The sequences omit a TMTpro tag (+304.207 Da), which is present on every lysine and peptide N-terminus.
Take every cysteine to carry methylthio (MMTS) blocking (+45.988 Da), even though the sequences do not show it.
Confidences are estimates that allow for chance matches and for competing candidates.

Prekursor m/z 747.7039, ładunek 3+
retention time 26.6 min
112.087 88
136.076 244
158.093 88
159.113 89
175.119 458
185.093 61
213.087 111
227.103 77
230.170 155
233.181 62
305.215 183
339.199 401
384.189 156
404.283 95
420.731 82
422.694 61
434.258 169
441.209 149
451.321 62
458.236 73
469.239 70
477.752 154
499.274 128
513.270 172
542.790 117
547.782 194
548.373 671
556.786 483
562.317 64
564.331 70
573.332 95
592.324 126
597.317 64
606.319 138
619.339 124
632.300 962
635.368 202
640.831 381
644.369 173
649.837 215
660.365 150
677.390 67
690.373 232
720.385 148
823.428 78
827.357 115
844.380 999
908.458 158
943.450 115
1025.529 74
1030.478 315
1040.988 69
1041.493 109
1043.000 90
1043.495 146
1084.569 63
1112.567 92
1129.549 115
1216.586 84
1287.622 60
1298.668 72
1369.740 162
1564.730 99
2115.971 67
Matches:
1) RTDYNASVSVPDSSGPER - secure, 99%
Formula: C87[13C]7H150N26[15N]2O35
Calculated mass: 2240.0994 Da
Matched intensity: 70%
Backbone bonds with an ion: 11 of 17
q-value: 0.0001
From protein: Heterogeneous nuclear ribonucleoprotein K (HNRNPK, P61978)
Precursor neutral mass: 2240.090 Da
Peptide ends: one end was not made by the enzyme
Fragment annotation:
imm. R-NH3: 112.09
imm. Y: 136.08
y1-NH3: 158.09
y1: 175.12
int. PD-CO: 185.09
int. PD: 213.09
int. PE: 227.10
tag ion: 305.22
b3^2+: 339.20
y3-NH3: 384.19
b4^2+: 420.73
y8^2+: 422.69
y4-NH3: 441.21
y4: 458.24
b5-NH3^2+: 469.24
b5^2+: 477.75
b6^2+: 513.27
b7-H2O^2+: 547.78
b7^2+: 556.79
b8-H2O^2+: 597.32
b8^2+: 606.32
y6: 632.30
b9-H2O^2+: 640.83
b9^2+: 649.84
b3-NH3: 660.37
b3: 677.39
b10-H2O^2+: 690.37
b4-NH3: 823.43
y8-NH3: 827.36
y8: 844.38
y9: 943.45
b6: 1025.53
y10: 1030.48
a7: 1084.57
b7: 1112.57
y11: 1129.55
y12: 1216.59
y13: 1287.62
b9: 1298.67
y15: 1564.73

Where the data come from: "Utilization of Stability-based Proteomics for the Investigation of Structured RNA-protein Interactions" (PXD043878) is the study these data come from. Organism of origin: Homo sapiens. Sample details: strain: LNCaP; material: nuclear lysate. The sample was digested using trypsin. The mass spectrometer used was Orbitrap Exploris 480, with HCD as the fragmentation method.